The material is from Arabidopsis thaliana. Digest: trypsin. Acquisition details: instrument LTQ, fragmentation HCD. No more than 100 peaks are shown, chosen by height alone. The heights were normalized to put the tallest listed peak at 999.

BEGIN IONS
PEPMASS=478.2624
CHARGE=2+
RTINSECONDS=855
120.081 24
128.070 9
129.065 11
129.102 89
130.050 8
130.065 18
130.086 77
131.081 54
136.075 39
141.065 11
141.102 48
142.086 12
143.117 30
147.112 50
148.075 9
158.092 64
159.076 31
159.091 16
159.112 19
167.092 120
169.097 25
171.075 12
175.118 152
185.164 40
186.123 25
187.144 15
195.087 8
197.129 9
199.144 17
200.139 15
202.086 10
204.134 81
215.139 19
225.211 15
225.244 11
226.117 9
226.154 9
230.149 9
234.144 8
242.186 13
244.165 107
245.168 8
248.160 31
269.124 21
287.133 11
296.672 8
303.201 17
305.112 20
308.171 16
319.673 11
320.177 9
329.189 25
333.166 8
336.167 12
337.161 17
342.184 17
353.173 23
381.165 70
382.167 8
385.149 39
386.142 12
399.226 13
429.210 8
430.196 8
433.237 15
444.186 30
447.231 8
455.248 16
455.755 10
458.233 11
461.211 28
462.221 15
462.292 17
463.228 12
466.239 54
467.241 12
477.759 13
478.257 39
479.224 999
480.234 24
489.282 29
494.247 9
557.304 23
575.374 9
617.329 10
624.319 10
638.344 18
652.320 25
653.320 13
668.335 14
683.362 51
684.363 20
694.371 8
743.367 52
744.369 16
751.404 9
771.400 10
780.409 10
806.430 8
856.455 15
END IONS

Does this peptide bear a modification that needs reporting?
Yes. The peptide carries the following: carbamidomethylation on E3.

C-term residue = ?
Arginine, R.

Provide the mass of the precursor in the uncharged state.
It comes to 954.510 Da, via (m/z − 1.00728) × 2.

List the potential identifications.
VIE(+57.02)VEGPR [0.85]

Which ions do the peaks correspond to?
175.118: y1
329.189: y3
458.233: y4
557.304: y5
743.367: y6
856.455: y7
399.226: b3
158.092: y1-NH3
185.164: a2
744.369: y6 M+1

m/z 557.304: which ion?
The signal at m/z 557.304 corresponds to y5, namely the last 5 residues (VEGPR), charge 1+.